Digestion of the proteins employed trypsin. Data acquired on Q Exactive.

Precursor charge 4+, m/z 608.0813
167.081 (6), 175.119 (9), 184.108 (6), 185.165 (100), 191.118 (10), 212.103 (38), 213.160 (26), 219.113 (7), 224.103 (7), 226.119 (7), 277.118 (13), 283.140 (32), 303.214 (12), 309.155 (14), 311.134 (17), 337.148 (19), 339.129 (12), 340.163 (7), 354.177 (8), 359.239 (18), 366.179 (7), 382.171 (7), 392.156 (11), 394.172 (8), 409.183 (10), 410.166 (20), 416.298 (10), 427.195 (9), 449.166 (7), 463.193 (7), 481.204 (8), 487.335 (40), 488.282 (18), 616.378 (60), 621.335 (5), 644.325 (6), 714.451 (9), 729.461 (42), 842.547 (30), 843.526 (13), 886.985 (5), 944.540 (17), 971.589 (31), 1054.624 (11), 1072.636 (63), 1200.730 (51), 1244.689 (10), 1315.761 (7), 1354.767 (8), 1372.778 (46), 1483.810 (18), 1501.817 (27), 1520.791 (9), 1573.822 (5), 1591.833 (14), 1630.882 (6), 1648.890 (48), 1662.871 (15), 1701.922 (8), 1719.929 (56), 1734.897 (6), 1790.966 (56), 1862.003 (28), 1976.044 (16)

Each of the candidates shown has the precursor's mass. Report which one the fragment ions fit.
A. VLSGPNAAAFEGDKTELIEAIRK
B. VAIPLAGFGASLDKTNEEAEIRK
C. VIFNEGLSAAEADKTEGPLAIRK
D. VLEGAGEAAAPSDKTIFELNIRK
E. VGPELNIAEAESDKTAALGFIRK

Choice A, VLSGPNAAAFEGDKTELIEAIRK. Match counts for b and y ions: 19 for A, 3 for B, 4 for C, 3 for D and 2 for E.

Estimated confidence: 99%
Annotated peaks:
y2 303.214
y3 416.298
y4 487.335
y5 616.378
y6 729.461
y7 842.547
y8 971.589
y9 1072.636
y10 1200.730
y11 1315.761
y12 1372.778
y13 1501.817
y14 1648.890
y15 1719.929
y16 1790.966
y17 1862.003
y17+++ 621.335
y18 1976.044
b2 213.160
y9-H2O 1054.624
y12-H2O 1354.767
y13-H2O 1483.810
y14-H2O 1630.882
y15-H2O 1701.922
y16-H2O++ 886.985
a2 185.165
internal PN-CO 184.108
internal AF-CO 191.118
internal PN 212.103
internal AF 219.113
internal FE 277.118
internal PNA 283.140
internal GPNA 340.163
internal PNAA 354.177
internal FEGD 449.166